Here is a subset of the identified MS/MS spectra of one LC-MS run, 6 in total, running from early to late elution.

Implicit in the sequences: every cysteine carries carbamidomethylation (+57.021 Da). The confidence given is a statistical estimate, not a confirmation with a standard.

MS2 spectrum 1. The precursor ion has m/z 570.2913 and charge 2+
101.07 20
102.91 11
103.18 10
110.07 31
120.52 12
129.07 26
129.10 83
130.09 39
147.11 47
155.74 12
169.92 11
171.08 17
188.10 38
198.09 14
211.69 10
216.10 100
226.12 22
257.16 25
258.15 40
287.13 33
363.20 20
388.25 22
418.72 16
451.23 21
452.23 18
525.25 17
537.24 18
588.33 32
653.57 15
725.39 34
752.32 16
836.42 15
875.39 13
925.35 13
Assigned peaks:
y1	147.11
y3	388.25
y5	588.33
y6	725.39
y6 2+	363.20
b2	216.10
b3	287.13
b7	752.32
y1-H2O	129.10
y1-NH3	130.09
y2-H2O	257.16
y2-NH3	258.15
y7-NH3	836.42
y7-NH3 2+	418.72
b2-H2O	198.09
a2	188.10
internal-HAEL	451.23
imm Q	101.07
imm H	110.07
Sequences that fit:
1. TNAQHAELQK, probability 99%

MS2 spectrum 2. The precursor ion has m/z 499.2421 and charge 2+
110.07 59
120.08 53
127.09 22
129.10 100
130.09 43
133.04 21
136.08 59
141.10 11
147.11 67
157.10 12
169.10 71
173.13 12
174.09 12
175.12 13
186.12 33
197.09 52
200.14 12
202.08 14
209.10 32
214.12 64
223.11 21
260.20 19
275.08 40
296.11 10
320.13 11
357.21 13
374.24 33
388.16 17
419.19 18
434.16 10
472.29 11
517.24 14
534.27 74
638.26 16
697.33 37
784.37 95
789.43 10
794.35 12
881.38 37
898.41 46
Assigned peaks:
y1	147.11
y2	260.20
y3	374.24
y4	534.27
y5	697.33
y6	784.37
y7	898.41
b2	214.12
y1-H2O	129.10
y1-NH3	130.09
y3-NH3	357.21
y4-NH3	517.24
y7-NH3	881.38
b2-NH3	197.09
a2	186.12
internal-NS-CO	174.09
internal-NS	202.08
internal-CN	275.08
internal-CNL	388.16
imm C(cam)	133.04
imm Y	136.08
Sequences that fit:
1. VNSYCNLK, probability 99%

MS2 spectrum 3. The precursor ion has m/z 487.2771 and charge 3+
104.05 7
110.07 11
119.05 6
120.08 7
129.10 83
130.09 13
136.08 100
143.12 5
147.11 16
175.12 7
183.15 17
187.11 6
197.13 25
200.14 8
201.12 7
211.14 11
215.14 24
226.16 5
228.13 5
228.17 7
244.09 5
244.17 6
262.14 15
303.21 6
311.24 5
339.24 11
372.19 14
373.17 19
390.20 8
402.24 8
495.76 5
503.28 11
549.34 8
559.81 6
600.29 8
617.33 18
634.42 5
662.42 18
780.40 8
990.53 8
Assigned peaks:
y1	147.11
y2	262.14
y3	390.20
y4	503.28
y5	617.33
y6	780.40
y8	990.53
y8 2+	495.76
y9 2+	559.81
y1-H2O	129.10
y1-NH3	130.09
y3-H2O	372.19
y3-NH3	373.17
y5-NH3	600.29
b5-H2O	549.34
b6-H2O	662.42
a2	215.14
internal-PL-CO	183.15
internal-NI-CO	200.14
internal-PL	211.14
internal-KP	226.16
internal-NI	228.13
internal-VK	228.17
internal-QD	244.09
internal-KPL	339.24
imm Y	136.08
Sequences that fit:
1. ELVKPLYNIQDK, probability 99%

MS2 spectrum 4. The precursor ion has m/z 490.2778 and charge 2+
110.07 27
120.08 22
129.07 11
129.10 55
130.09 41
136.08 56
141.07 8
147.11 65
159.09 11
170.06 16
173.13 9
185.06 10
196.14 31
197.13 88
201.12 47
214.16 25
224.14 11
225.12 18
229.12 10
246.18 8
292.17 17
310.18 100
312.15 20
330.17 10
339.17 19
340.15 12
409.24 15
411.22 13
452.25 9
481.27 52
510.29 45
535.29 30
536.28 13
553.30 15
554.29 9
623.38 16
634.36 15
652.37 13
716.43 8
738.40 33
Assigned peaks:
y1	147.11
y2	310.18
y3	409.24
y4	510.29
y5	623.38
y6	738.40
y1-H2O	129.10
y1-NH3	130.09
y2-H2O	292.17
b2-H2O	224.14
b2-NH3	225.12
b3-H2O	339.17
b3-NH3	340.15
b4-H2O	452.25
b5-H2O	553.30
b6-H2O	652.37
a2	214.16
p-H2O 2+	481.27
internal-TV-CO	173.13
internal-TV	201.12
internal-LD	229.12
internal-DIT-H2O	312.15
internal-DIT	330.17
imm Y	136.08
Sequences that fit:
1. QLDITVYK, probability 99%

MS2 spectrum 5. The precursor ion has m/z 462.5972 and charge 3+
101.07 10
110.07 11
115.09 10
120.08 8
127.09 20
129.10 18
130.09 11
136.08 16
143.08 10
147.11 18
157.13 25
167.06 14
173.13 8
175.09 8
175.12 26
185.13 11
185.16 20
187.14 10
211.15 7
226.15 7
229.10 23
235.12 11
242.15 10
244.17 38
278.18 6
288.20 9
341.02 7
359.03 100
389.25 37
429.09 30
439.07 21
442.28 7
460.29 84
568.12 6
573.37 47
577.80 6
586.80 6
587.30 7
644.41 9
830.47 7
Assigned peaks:
y1	175.12
y2	288.20
y3	389.25
y4	460.29
y5	573.37
y6	644.41
y8	830.47
b2	143.08
y4-H2O	442.28
y5-H2O 2+	278.18
a2	115.09
imm Q	101.07
Sequences that fit:
1. AAIQTADAALATLR, probability 99%

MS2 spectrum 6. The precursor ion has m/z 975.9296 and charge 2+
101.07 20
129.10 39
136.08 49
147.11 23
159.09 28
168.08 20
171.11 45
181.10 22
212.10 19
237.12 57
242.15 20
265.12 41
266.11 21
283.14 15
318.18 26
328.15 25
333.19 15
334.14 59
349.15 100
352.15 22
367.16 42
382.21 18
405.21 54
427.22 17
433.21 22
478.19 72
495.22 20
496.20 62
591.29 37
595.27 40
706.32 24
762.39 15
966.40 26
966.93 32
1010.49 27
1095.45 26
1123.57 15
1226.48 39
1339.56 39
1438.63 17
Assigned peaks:
y1	147.11
y3	318.18
y4	405.21
y5	591.29
y6	706.32
y8	966.40
y9	1095.45
y10	1226.48
y11	1339.56
y12	1438.63
b3	283.14
y1-H2O	129.10
b2-H2O	168.08
b3-NH3	266.11
b4-NH3	367.16
b5-H2O	495.22
b5-NH3	496.20
b6-NH3	595.27
a1	101.07
p-H2O 2+	966.93
internal-PTE	328.15
internal-PTEV	427.22
imm W	159.09
Sequences that fit:
1. QGPTEVLMEMEDWSGNK, probability 99%

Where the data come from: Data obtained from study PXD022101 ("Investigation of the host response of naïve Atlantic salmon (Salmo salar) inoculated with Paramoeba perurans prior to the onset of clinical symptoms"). Derived from Salmo salar. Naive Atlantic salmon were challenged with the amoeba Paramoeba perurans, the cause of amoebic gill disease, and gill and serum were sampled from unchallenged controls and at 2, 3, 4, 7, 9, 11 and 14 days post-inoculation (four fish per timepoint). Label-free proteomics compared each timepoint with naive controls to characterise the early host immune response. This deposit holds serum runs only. Sample details: material: blood serum. Protein cleavage by trypsin. Instrument: Q Exactive, HCD.